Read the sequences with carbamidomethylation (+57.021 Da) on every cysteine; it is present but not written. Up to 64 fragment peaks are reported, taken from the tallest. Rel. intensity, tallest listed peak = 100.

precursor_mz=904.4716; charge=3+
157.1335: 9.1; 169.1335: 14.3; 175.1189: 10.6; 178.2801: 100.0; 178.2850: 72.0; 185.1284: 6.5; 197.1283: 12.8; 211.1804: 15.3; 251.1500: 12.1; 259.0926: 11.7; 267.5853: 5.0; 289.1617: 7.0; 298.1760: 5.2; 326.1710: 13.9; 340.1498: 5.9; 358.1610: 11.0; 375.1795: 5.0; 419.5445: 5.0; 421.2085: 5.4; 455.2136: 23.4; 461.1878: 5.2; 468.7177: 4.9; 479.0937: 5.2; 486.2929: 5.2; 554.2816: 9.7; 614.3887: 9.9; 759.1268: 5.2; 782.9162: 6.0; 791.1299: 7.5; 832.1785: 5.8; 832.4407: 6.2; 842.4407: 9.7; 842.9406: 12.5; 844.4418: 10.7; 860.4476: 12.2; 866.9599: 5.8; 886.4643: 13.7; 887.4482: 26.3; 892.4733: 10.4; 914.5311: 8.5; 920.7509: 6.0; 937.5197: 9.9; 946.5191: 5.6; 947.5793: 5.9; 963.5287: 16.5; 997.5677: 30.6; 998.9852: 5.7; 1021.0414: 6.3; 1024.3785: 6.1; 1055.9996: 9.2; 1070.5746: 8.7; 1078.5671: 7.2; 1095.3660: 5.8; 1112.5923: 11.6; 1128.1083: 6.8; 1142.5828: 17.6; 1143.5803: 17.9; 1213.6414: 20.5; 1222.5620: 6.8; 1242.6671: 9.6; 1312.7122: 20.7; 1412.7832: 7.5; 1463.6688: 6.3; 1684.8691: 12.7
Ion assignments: 614.3887 (y(5)); 997.5677 (y(9)); 1112.5923 (y(10)); 1213.6414 (y(11)); 1312.7122 (y(12)); 866.9599 (y(16)++); 1078.5671 (y(19)++); 185.1284 (b(2)); 832.4407 (b(7)); 157.1335 (a(2))
ID: ALEEIIYFASYVVTDPANTPLEKK [fairly high]
PTMs: none | Monoisotopic mass: 2710.4105 Da | Precursor mass error: -6.5 ppm | Backbone bonds with an ion: 9 of 23

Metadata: Sulfo-SDA photo-crosslinking, SDS-PAGE band excision, in-gel digestion, StageTip desalting; 10% injected directly, 90% SEC-fractionated (Superdex Peptide); C18 nanoLC, Orbitrap Fusion Lumos DDA, HCD, charge 3-7+. The sample: organism: Bacillus subtilis; material: purified RNA polymerase complex; genotype: RNAP from helD and rpoE (delta) deletion strain; treatment: none (RNAP alone); extract: SEC-enriched crosslinked peptides; fraction: SEC fraction 5. Enzyme: trypsin. Mass spectrometer used: Orbitrap Fusion Lumos.